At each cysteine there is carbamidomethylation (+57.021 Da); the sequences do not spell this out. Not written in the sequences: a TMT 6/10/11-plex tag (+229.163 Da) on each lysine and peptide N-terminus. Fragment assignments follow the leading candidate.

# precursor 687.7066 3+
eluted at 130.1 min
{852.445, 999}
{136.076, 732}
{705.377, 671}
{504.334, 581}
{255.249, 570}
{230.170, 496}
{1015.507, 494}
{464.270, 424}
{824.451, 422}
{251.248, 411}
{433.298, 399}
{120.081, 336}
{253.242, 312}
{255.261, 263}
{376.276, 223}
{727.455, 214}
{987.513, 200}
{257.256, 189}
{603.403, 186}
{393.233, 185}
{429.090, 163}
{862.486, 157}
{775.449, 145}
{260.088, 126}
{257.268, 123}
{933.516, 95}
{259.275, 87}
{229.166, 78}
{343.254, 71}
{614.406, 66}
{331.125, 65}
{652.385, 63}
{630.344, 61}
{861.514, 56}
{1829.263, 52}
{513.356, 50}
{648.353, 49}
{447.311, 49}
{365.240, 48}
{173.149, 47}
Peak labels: y_1 +K (376.276); y_2 +G (433.298); y_3 +A (504.334); y_4 +V (603.403); y_6 +GD (775.449); y_7 +S (862.486); y_8 +A (933.516); b_1 +Y (393.233); b_2 +A (464.270); b_4 +PS (648.353); b_5 +G (705.377); b_6 +F (852.445); b_7 +Y (1015.507); b_4-H2O (630.344); a_1 (365.240); a_6 (824.451); a_7 (987.513); internal SGD (260.088); internal ASGD (331.125); F immonium (120.081); Y immonium (136.076); intact tag (230.170)
Top candidate: YAPSGFYIASGDVAGK (99%)
PTMs: only the fixed ones | Elemental formula: C90[13C]8H147N19[15N]2O27 | Theoretical neutral mass: 2060.0984 Da | Bonds covered: 13 of 15 | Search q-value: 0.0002 | Taxon: Cyprinodon variegatus | Measured neutral mass: 2060.098 Da

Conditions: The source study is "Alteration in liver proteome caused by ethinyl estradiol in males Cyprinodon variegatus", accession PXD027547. Organism of origin: Cyprinodon variegatus. The sample: run type: fraction series; material: liver; sex: male; TMT mix: 5 ethinyl estradiol 100 ng/L pools and 5 solvent control (DMSO) pools; time: 7 days exposure. Enzyme used for proteolysis: trypsin. MS/MS acquired on LTQ Orbitrap Elite.